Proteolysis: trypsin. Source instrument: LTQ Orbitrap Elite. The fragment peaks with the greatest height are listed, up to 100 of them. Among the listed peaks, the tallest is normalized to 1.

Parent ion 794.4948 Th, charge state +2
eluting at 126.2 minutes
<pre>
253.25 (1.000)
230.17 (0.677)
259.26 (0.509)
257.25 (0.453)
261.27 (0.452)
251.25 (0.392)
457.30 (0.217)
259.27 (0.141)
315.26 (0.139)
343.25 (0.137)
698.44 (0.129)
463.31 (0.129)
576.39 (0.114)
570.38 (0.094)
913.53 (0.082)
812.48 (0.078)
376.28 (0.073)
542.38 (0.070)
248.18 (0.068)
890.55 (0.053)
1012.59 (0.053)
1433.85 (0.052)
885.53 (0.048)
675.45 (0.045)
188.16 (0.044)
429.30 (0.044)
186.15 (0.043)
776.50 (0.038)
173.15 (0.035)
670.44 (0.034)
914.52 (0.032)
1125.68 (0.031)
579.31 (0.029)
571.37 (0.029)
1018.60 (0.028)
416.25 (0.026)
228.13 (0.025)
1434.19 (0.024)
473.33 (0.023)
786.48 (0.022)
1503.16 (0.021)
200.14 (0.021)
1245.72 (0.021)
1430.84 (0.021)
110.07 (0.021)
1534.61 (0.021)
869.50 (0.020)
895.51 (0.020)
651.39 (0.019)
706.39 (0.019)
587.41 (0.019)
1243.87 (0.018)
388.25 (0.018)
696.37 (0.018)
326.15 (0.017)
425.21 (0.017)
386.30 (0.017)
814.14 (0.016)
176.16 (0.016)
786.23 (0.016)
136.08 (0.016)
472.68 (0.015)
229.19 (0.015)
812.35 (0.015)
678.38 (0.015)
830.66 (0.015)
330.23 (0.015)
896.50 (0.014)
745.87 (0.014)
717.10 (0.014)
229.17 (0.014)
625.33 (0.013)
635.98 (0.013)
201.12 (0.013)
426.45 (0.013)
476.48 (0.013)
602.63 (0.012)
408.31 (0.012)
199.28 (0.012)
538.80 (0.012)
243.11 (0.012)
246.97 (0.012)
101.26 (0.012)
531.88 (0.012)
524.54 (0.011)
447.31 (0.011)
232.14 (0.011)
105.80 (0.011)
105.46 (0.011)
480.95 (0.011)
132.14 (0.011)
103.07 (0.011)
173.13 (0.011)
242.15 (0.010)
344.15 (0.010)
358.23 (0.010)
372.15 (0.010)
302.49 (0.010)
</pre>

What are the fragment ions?
- 376.28: y_1
- 463.31: y_2
- 576.39: y_3
- 675.45: y_4
- 776.50: y_5
- 890.55: y_6
- 1018.60: y_7
- 1245.72: y_9
- 343.25: b_1
- 457.30: b_2
- 570.38: b_3
- 698.44: b_4
- 812.48: b_5
- 913.53: b_6
- 1012.59: b_7
- 1125.68: b_8
- 895.51: b_6-H2O
- 896.50: b_6-NH3
- 315.26: a_1
- 429.30: a_2
- 542.38: a_3
- 670.44: a_4
- 326.15: internal-QNT-H2O
- 344.15: internal-QNT
- 230.17: intact tag

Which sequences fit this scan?
[TMT6plex]-LNLQNTVLSK[TMT6plex]
Estimated confidence: almost certain, 99%

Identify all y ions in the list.
y1, y2, y3, y4, y5, y6, y7 and y9.

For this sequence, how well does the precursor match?
The calculated value is m/z 794.4953, and the resulting error is -0.7 ppm.